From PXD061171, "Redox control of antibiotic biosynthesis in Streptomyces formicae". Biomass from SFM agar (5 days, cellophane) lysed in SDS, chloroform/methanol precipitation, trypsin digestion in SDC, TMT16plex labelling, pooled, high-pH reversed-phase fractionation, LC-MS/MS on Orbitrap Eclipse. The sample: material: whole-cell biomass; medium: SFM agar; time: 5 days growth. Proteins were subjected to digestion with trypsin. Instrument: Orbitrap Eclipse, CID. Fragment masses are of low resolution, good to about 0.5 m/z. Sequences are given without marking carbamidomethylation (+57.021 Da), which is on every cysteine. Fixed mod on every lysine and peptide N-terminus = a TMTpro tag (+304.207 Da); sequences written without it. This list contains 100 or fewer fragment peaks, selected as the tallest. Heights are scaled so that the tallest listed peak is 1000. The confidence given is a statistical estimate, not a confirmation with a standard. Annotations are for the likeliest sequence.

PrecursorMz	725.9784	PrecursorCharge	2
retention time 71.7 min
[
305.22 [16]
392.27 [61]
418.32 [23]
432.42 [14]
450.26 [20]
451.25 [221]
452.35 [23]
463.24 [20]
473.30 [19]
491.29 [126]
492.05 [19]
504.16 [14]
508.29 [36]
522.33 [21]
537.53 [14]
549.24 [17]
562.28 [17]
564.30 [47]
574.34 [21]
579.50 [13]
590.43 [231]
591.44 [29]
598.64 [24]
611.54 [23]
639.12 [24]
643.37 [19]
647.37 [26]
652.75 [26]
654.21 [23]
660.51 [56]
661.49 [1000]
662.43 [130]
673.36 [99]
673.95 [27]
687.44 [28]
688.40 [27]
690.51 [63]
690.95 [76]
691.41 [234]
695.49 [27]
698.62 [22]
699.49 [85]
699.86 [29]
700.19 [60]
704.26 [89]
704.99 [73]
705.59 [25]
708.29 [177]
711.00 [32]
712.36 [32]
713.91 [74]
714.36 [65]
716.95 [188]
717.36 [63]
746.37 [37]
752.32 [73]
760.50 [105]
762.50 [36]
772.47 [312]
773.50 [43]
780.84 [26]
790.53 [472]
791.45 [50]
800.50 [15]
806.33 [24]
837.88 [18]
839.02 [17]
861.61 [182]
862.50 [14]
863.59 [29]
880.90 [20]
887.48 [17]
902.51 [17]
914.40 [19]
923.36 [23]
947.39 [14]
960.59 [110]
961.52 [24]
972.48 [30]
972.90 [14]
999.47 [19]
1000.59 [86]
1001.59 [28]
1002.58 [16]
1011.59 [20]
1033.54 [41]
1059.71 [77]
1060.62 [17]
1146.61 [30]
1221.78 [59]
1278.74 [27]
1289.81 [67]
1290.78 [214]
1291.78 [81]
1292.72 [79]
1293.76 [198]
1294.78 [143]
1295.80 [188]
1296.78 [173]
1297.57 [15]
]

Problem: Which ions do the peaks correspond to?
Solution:
ion	m/z
b(1)	392.27
y(1)	451.25
y(1) M+1	452.35
b(2)	491.29
y(2)	564.30
b(3)	590.43
b(3) M+1	591.44
y(3)	661.49
y(3) M+1	662.43
b(4)-H2O	673.36
b(4)	691.41
prec-H2O^2	716.95
y(4)	760.50
a(5)	762.50
b(5)-H2O	772.47
b(5)-H2O M+1	773.50
b(5)	790.53
b(5) M+1	791.45
y(5)	861.61
y(5) M+1	862.50
y(6)	960.59
y(6) M+1	961.52
b(7)	1000.59
b(7) M+1	1001.59
y(7)	1059.71
y(7) M+1	1060.62

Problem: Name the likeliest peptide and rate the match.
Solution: SVVTVPLK
Posterior probability: 0.99

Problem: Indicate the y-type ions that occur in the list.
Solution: y1, y2, y3, y4, y5, y6 and y7.